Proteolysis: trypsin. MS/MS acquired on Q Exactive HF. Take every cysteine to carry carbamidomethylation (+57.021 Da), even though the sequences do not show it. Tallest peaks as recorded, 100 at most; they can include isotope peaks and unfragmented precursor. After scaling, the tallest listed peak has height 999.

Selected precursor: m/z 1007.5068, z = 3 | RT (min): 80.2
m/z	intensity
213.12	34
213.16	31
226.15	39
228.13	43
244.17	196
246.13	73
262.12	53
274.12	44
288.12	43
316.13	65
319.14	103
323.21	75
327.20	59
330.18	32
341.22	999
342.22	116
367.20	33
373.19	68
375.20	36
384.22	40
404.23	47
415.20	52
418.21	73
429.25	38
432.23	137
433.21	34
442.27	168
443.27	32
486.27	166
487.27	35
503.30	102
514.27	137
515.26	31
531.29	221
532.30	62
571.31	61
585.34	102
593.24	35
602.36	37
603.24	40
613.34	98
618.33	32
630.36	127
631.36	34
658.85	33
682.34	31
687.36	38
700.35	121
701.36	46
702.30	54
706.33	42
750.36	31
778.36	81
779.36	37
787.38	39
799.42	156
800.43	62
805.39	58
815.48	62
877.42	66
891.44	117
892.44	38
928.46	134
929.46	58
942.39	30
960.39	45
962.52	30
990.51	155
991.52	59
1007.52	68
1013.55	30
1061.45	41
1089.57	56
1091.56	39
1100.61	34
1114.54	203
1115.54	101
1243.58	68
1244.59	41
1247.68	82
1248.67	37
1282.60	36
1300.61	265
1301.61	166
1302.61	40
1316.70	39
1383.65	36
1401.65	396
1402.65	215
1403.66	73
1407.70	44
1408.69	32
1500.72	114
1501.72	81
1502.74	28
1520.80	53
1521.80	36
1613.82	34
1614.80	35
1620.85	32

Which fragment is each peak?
{"244.17": "y2", "341.22": "y3", "442.27": "y4", "571.31": "y5", "700.35": "y6", "799.42": "y7", "928.46": "y8", "1114.54": "y9", "1243.58": "y10", "1300.61": "y11", "1401.65": "y12", "1500.72": "y13", "1613.82": "y14", "418.21": "b4", "531.29": "b5", "630.36": "b6", "815.48": "b8", "1100.61": "b11", "1247.68": "b12", "1407.70": "b13", "1520.80": "b14", "226.15": "y2-H2O", "323.21": "y3-H2O", "213.12": "y4-NH3++", "682.34": "y6-H2O", "1282.60": "y11-H2O", "1383.65": "y12-H2O", "514.27": "b5-NH3", "613.34": "b6-NH3", "503.30": "a5", "602.36": "a6", "213.16": "internal-LV", "228.13": "internal-NL", "246.13": "internal-CL-CO", "262.12": "internal-FN", "274.12": "internal-CL", "288.12": "internal-TGE", "316.13": "internal-EW", "319.14": "internal-GFN", "327.20": "internal-NLV", "373.19": "internal-CLV", "375.20": "internal-FNL", "384.22": "internal-NLVG", "415.20": "internal-WEV", "432.23": "internal-GFNL", "593.24": "internal-PTSFC", "342.22": "y3 13C", "443.27": "y4 13C", "532.30": "b5 13C", "701.36": "y6 13C", "800.43": "y7 13C", "929.46": "y8 13C", "1115.54": "y9 13C", "1244.59": "y10 13C", "1248.67": "b12 13C", "1301.61": "y11 13C", "1302.61": "y11 13C2", "1402.65": "y12 13C", "1403.66": "y12 13C2", "1408.69": "b13 13C", "1501.72": "y13 13C", "1521.80": "b14 13C"}

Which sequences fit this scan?
VGFNLVGKPTSFCLVTGEWEVEETPPK (prob. 99%)